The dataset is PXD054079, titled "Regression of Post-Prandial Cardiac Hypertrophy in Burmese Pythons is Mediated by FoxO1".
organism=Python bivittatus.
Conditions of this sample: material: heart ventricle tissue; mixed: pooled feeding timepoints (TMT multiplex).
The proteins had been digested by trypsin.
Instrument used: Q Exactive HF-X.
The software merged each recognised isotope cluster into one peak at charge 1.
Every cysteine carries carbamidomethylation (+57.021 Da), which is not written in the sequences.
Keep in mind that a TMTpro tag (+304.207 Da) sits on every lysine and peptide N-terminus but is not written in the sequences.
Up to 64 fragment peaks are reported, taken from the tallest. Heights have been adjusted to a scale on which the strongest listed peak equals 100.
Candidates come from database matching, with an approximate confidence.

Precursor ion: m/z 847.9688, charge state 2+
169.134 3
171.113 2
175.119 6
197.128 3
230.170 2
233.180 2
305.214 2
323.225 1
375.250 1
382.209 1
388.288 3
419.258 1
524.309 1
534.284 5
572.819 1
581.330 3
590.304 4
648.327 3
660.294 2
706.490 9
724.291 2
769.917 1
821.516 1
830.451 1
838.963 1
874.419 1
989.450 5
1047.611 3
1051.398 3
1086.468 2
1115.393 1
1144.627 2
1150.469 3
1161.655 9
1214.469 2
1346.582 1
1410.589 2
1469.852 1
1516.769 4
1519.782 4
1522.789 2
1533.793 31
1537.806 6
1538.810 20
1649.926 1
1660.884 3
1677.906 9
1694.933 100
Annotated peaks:
175.12	y1
706.49	y3
821.52	y4
1047.61	y6
524.31	y6^2
1161.66	y7
581.33	y7^2
419.26	b1
534.28	b2
648.33	b3
874.42	b5
989.45	b6
1144.63	y7-NH3
572.82	y7-NH3^2
838.96	parent-H2O^2
1694.93	parent
305.21	whole tag
Peptide: NDNPEDVKR - confident, 99%
PTMs: only the fixed ones | Chemical formula: C59[13C]14H121N17[15N]4O24 | Calculated monoisotopic mass: 1693.9244 Da | Mass error: -0.8 ppm | Backbone bonds with an ion: 6 of 8 | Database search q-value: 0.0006 | Protein: Stress-induced-phosphoprotein 1 (STIP1, A0A9F2R3D1) | Residues: 479-487 | Taxon: Python bivittatus | Precursor neutral mass: 1693.923 Da | Order not fixed by the main ion series: P4-E5, V7-K8